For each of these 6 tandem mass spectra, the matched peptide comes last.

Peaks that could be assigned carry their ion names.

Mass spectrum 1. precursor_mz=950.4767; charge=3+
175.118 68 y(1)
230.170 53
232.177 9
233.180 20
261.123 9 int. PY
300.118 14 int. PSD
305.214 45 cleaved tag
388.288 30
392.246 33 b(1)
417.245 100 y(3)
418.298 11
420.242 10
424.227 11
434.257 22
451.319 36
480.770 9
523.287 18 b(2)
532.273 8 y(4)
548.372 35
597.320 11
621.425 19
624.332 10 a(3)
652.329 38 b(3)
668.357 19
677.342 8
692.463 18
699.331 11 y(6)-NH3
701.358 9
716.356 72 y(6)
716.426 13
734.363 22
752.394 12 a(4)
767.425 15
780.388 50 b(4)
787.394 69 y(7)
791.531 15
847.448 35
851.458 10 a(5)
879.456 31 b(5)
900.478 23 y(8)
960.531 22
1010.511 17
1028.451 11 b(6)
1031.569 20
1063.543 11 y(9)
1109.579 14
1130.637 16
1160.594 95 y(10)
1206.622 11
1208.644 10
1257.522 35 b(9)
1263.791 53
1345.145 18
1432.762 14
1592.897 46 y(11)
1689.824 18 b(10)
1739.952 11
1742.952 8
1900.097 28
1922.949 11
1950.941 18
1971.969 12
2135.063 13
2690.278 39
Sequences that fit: {"[+304.2071]-SMEQVC[+45.9877]GGDK[+304.2071]PYIAPSDLER": 0.90}

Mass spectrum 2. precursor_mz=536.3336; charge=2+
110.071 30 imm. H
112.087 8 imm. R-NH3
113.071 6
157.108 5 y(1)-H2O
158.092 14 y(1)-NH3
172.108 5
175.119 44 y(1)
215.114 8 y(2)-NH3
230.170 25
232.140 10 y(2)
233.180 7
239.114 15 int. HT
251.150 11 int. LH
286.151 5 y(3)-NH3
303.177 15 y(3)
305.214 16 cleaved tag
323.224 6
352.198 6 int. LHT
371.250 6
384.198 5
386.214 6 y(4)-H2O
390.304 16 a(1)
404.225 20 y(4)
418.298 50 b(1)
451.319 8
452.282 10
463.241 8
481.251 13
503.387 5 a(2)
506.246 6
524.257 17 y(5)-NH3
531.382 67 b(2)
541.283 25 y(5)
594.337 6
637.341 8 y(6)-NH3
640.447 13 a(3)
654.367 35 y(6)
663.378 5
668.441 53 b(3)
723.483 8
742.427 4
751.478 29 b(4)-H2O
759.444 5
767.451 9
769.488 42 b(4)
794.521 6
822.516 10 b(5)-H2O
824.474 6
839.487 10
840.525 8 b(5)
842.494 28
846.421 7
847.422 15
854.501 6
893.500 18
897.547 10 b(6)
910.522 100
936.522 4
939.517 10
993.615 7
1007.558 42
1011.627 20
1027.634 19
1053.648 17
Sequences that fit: {"[TMTpro]-LLHTAGR": 0.95}

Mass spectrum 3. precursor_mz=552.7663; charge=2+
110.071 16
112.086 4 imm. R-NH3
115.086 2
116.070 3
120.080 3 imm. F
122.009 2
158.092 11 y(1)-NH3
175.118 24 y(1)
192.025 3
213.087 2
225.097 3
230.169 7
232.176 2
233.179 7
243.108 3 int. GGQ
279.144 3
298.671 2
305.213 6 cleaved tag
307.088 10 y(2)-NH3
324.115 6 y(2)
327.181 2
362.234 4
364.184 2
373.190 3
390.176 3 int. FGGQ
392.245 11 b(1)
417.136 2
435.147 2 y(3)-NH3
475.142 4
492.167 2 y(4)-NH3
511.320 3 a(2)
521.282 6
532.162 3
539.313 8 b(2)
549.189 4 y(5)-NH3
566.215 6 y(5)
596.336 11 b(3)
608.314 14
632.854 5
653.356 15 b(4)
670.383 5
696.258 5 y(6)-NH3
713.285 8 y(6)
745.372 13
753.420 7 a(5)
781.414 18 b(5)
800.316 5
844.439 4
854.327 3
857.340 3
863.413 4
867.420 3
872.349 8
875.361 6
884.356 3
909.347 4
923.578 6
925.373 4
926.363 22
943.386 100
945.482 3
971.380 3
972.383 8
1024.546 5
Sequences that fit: {"[+304.2071]-SFGGQC[+45.9877]R": 0.90}

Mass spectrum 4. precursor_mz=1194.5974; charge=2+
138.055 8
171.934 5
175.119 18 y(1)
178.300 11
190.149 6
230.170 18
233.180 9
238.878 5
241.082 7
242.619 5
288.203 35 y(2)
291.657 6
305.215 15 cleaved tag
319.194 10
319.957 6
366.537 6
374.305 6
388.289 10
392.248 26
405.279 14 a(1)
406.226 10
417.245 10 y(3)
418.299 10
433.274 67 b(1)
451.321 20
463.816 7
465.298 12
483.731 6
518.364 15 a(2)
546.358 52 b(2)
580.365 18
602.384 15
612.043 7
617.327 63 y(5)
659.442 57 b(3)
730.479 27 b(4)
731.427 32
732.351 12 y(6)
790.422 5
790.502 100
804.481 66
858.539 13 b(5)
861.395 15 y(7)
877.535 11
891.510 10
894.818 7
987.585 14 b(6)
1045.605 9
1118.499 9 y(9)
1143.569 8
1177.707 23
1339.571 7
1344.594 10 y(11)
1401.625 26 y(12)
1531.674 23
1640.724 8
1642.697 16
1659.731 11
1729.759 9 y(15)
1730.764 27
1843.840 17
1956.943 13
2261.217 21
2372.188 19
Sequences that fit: {"[TMTpro]-QLLAQEGPEQEEDAEELR": 0.99}

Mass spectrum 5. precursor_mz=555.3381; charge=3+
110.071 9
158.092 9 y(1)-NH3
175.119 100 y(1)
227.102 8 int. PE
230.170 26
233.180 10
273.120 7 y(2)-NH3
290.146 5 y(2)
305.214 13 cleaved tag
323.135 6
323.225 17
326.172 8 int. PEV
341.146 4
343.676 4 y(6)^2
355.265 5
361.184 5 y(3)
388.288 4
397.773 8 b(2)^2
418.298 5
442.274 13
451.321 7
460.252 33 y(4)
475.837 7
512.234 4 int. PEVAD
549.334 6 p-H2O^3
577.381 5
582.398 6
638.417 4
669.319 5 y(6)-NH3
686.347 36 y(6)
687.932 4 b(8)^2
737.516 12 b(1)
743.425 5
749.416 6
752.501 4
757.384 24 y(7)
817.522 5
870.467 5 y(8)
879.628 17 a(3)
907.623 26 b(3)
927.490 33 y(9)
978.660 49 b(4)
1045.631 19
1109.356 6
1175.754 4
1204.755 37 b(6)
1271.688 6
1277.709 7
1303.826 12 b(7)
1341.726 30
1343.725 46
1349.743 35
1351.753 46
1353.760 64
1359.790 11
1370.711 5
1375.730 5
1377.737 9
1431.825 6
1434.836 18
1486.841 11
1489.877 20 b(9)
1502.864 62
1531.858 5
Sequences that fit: {"[TMTpro]-K[TMTpro]GLAPEVADR": 0.99}

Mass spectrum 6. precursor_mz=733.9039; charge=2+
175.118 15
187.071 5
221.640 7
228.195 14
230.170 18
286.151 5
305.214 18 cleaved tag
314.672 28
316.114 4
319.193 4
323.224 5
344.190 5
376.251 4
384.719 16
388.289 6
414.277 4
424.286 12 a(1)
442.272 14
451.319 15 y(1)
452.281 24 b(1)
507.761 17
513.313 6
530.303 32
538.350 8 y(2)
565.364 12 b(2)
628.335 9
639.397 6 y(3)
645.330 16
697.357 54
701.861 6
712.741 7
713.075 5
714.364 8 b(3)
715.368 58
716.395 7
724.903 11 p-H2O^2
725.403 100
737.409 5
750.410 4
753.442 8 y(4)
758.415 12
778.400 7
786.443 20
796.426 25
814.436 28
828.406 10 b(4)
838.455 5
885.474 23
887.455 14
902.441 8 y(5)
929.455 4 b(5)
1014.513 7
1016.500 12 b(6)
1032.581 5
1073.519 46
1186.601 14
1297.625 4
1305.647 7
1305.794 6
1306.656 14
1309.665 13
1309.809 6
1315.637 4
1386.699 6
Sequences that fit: {"[+304.2071]-FLC[+45.9877]NTSK[+304.2071]": 0.90}

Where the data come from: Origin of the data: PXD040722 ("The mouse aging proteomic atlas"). The sample under study is from Mus musculus. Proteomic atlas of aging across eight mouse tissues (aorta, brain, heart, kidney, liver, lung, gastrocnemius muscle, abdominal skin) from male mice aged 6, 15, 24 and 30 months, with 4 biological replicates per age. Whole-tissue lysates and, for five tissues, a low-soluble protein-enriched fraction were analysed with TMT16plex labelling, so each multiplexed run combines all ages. The proteins had been digested by trypsin. MS used: Orbitrap Fusion Lumos.